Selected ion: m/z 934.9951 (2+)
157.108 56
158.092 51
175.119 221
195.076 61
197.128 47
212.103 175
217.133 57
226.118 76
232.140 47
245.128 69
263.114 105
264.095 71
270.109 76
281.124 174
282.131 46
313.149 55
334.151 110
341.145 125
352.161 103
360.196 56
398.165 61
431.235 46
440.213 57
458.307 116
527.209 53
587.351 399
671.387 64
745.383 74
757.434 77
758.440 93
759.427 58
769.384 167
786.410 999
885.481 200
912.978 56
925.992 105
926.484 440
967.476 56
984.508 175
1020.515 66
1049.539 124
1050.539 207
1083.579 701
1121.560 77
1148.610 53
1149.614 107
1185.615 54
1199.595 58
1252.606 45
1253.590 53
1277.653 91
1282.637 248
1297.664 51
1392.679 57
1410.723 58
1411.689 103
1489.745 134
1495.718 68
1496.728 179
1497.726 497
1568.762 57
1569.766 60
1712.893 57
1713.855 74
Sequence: RTNSIVDVPQGDELLGR
Probability correct: 99%
Other candidates: none close
Formula: C78H133N25O28
Mass error: +0.2 ppm
Matched intensity: 56%
Bond coverage: 9 of 16
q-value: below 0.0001
From protein: ATP synthase subunit alpha (atpA, Q5LNN9)
Residues: 90-106
Protein's organism: Ruegeria pomeroyi
Residues the ladder does not order: T2-I5, P9-D12
Fragment matches: 786.410 = b7; 1083.579 = y10; 926.484 = prec-NH3^2; 587.351 = y5; 1282.637 = b12; 175.119 = y1; 885.481 = b8; 984.508 = y9; 769.384 = b7-NH3; 458.307 = y4; 1149.614 = b11-H2O; 925.992 = prec-H2O^2; 1411.689 = b13; 226.118 = int PQ; 671.387 = b6; 398.165 = int PQGD; 440.213 = int DVPQ; 1712.893 = y16; 157.108 = y1-H2O; 967.476 = y9-NH3; 527.209 = int PQGDE; 158.092 = y1-NH3; 1297.664 = y12; 232.140 = y2; 197.128 = int VP
Likely also present: ITYPDGAVYEGGIVAGQR [z=2] - 431.235 = y4; 757.434 = y8; 1049.539 = y10; 1148.610 = y11

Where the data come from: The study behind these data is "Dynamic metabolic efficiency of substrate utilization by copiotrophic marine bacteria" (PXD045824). The study covers Alteromonas macleodii and Ruegeria pomeroyi DSS-3. The sample: strain: DSS-3; material: cells; medium: glucose + acetate. enzyme=trypsin. Instrument for these spectra: Orbitrap Fusion.